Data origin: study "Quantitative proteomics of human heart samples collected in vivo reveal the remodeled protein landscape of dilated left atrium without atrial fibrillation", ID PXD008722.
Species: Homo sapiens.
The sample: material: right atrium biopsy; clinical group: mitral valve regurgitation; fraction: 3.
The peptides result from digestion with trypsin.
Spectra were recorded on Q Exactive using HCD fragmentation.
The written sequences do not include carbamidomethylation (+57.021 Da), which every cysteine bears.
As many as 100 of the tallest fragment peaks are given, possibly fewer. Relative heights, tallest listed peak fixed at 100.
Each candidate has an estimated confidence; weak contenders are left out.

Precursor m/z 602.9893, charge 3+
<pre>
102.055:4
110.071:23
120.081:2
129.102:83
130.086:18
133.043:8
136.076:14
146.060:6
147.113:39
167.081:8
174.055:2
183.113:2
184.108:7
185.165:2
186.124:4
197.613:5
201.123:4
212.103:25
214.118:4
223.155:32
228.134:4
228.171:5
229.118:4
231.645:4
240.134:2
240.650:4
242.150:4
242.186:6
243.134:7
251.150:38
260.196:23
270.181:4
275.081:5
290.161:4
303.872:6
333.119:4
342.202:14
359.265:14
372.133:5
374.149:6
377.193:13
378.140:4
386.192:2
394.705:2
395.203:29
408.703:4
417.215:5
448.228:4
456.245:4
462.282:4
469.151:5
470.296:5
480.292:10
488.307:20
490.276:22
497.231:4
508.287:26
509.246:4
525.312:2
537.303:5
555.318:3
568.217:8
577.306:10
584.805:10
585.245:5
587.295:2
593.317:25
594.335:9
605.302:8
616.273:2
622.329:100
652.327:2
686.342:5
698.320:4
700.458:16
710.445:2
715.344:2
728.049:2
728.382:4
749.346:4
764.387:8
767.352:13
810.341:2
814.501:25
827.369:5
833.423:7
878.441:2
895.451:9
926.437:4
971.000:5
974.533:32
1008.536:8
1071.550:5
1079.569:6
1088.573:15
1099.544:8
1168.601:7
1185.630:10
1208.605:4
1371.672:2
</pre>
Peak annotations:
y1: 147.113
y2: 260.196
y3: 359.265
y4: 488.307
y6: 700.458
y7: 814.501
y8: 974.533
y9: 1088.573
y10: 1185.630
y10++: 593.317
b2: 251.150
b4: 395.203
b5: 508.287
b6: 622.329
b8: 833.423
b8++: 417.215
b9++: 497.231
y1-H2O: 129.102
y1-NH3: 130.086
y2-H2O: 242.186
y4-H2O: 470.296
y9-NH3: 1071.550
y10-NH3: 1168.601
y10-NH3++: 584.805
b3-H2O: 290.161
b4-H2O: 377.193
b5-H2O: 490.276
b6-NH3: 605.302
b8-NH3++: 408.703
a2: 223.155
a5: 480.292
a6: 594.335
int SI-H2O: 183.113
int NP-CO: 184.108
int NV-CO: 186.124
int SI: 201.123
int NP: 212.103
int NV: 214.118
int IN: 228.134
int EV: 229.118
int LE: 243.134
int NC: 275.081
int VLE: 342.202
int PNC: 372.133
int CNV: 374.149
int NVLE: 456.245
int PNCNV: 585.245
Imm-E: 102.055
Imm-H: 110.071
Imm-C(cam): 133.043
Sequence: HIGSINPNCNVLEVIK, 99%
Mods: only the fixed ones | Theoretical neutral mass: 1805.9458 Da | Precursor mass error: +0.1 ppm | Matched intensity: 77% | Cleavages seen: 12 of 15 | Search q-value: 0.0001 | From protein: [Pyruvate dehydrogenase (acetyl-transferring)] kinase isozyme 1, mitochondrial (PDK1, Q15118) | Residues: 215-230 | Protein's organism: Homo sapiens | Observed mass: 1805.946 Da | Order taken from the database: H1-I2, G3-S4, V11-L12